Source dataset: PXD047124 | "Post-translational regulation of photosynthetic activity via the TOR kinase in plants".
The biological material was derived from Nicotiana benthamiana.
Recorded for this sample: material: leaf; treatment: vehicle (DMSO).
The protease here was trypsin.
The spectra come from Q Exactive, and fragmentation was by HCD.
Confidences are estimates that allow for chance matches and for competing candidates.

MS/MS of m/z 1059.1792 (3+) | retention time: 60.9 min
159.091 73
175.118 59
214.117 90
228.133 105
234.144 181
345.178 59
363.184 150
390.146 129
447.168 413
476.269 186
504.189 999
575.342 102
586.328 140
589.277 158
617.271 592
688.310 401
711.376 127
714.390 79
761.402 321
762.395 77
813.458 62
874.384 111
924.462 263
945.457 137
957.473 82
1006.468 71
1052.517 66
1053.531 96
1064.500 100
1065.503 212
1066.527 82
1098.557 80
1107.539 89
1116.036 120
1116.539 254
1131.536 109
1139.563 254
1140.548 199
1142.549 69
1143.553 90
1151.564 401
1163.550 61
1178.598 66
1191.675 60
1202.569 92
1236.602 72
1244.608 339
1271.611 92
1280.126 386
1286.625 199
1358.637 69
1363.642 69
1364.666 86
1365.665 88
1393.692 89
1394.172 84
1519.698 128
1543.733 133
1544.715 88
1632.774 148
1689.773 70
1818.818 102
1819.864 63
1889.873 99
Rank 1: C(pyrocam)FVGGLAWATTDRTLGEAFSQYGEVLESK
Confidence in the match: 70%
Matched peaks:
159.091 73 imm W
175.118 59 unassigned
214.117 90 internal-VGG
228.133 105 internal-GGL
234.144 181 y2
345.178 59 y3-H2O
363.184 150 y3
390.146 129 b3
447.168 413 b4
476.269 186 y4
504.189 999 b5
575.342 102 y5
586.328 140 unassigned
589.277 158 a6
617.271 592 b6
688.310 401 b7
711.376 127 unassigned
714.390 79 unassigned
761.402 321 y7
762.395 77 unassigned
813.458 62 unassigned
874.384 111 b8
924.462 263 y8
945.457 137 b18^2+
957.473 82 y17^2+
1006.468 71 y18-NH3^2+
1052.517 66 y9
1053.531 96 unassigned
1064.500 100 unassigned
1065.503 212 y19^2+
1066.527 82 unassigned
1098.557 80 unassigned
1107.539 89 y20-NH3^2+
1116.036 120 y20^2+
1116.539 254 y20^2+ M+1
1131.536 109 unassigned
1139.563 254 y10
1140.548 199 unassigned
1142.549 69 y21-H2O^2+
1143.553 90 unassigned
1151.564 401 y21^2+
1163.550 61 unassigned
1178.598 66 unassigned
1191.675 60 unassigned
1202.569 92 unassigned
1236.602 72 unassigned
1244.608 339 y22^2+
1271.611 92 y23-NH3^2+
1280.126 386 y23^2+
1286.625 199 y11
1358.637 69 unassigned
1363.642 69 unassigned
1364.666 86 unassigned
1365.665 88 unassigned
1393.692 89 y26^2+
1394.172 84 unassigned
1519.698 128 b14
1543.733 133 y14
1544.715 88 unassigned
1632.774 148 b15
1689.773 70 b16
1818.818 102 b17
1819.864 63 unassigned
1889.873 99 b18